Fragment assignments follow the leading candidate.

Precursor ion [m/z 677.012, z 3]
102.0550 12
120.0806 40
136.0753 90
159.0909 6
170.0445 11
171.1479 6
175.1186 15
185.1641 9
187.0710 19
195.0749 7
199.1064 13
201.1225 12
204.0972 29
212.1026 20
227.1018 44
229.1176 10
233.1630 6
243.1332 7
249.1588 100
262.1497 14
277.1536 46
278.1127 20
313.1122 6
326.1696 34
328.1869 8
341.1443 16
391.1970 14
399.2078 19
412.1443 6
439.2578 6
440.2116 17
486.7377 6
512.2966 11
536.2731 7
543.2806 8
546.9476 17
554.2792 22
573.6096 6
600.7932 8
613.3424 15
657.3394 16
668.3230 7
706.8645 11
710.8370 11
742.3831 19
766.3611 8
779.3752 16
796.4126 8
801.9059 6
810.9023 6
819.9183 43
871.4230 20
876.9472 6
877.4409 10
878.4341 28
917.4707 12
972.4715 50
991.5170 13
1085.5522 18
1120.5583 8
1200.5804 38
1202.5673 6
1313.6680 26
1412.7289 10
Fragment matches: 249.1588 [a(2)]; 136.0753 [immonium Y]; 972.4715 [y(8)]; 277.1536 [b(2)]; 227.1018 [int(PE)]; 819.9183 [y(14)^2+]; 1200.5804 [y(10)]; 326.1696 [int(PEV)]; 1313.6680 [y(11)]; 554.2792 [int(PEVLD)]; 278.1127 [int(YN)]; 871.4230 [y(7)]; 212.1026 [int(NP)]; 742.3831 [y(6)]; 399.2078 [y(3)]; 1085.5522 [y(9)]; 546.9476 [y(14)^3+]; 440.2116 [int(NPEV)]; 341.1443 [int(NPE)]; 657.3394 [y(11)^2+]; 613.3424 [y(5)]; 175.1186 [y(1)]; 391.1970 [b(3)]; 262.1497 [y(2)]; 199.1064 [int(PE-CO)]; 201.1225 [int(EV-CO)]; 102.0550 [immonium E]; 706.8645 [y(12)^2+]; 512.2966 [y(4)]; 1412.7289 [y(12)]; 877.4409 [y(15)^2+ iso1]; 229.1176 [int(EV)]; 600.7932 [y(10)^2+]; 543.2806 [y(9)^2+]; 328.1869 [int(VLD)]; 876.9472 [y(15)^2+]; 810.9023 [y(14)-H2O^2+]; 486.7377 [y(8)^2+]
Peptide matches:
1) IYNPEVLDITEETLHSR (prob. 0.99)
PTMs: none
Molecular formula: C89H141N23O31
Theoretical neutral mass: 2028.0164 Da
Share of listed intensity explained: 75%
Bonds covered: 14 of 16
Protein: Large ribosomal subunit protein uL10 (RPLP0, P05388)
Measured neutral mass: 2028.014 Da

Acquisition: The material is from Homo sapiens. The sample: material: colorectal tissue, microdissected cells (FFPE); clinical group: cancer. MS2 fragmentation method: HCD.